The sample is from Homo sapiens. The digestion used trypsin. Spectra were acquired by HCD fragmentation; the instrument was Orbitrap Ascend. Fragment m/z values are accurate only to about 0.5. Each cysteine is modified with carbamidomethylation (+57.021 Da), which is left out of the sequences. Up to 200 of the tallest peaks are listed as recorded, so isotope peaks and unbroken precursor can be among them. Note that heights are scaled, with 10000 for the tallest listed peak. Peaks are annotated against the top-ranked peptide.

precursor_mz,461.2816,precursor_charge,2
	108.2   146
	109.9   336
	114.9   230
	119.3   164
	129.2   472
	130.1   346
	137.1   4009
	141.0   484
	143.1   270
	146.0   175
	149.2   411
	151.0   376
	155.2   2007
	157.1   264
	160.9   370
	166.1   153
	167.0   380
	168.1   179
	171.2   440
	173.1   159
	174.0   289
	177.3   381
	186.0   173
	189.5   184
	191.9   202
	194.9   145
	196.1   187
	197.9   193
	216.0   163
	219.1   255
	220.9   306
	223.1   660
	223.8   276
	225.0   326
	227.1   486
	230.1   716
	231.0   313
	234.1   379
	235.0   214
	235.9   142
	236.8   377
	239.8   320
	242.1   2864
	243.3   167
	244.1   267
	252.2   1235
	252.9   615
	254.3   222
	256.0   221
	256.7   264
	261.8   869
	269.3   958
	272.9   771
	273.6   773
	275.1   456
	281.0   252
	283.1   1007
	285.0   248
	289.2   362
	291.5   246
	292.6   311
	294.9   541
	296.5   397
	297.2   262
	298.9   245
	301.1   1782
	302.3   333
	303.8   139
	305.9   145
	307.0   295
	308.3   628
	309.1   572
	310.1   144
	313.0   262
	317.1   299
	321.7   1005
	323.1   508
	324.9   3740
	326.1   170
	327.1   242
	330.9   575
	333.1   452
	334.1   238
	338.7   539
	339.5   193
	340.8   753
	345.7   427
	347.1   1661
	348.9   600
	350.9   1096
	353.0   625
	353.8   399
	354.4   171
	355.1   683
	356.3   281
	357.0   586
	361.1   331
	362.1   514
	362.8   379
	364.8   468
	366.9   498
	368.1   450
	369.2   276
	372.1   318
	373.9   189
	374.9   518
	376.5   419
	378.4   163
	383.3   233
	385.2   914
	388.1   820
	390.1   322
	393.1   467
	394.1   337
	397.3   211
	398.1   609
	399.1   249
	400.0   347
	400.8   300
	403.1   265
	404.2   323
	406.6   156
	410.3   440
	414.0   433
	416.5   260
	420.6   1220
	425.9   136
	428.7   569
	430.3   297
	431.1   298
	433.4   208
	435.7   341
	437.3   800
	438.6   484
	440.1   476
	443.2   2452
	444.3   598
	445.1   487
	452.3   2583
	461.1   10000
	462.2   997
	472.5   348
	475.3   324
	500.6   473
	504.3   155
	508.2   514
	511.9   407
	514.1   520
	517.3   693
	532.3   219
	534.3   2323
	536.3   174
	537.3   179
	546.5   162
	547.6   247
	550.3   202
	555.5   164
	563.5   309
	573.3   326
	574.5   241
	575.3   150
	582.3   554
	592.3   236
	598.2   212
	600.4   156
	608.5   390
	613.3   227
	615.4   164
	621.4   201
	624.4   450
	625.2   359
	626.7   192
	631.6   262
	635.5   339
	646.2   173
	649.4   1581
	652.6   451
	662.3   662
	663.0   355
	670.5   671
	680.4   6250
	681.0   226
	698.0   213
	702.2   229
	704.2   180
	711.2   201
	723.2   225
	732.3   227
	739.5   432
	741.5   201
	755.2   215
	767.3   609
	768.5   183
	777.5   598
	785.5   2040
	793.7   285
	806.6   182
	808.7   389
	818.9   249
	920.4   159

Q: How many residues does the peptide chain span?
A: Peptide length = 8 residues.

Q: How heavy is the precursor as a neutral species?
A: In daltons, 920.549, from (m/z − 1.00728) × 2.

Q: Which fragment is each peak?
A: 137.1: y1-H2O, 452.3: prec-H2O++, 534.3: y5, 785.5: y7, 155.2: y1, 649.4: y6, 252.2: y2, 388.1: b3, 437.3: y4, 517.3: y5-NH3, 670.5: b6, 582.3: b5-NH3

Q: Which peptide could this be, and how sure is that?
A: K(+8.01)K(+8.01)DPNAPK(+8.01) - 99%

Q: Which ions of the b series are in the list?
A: b3 and b6.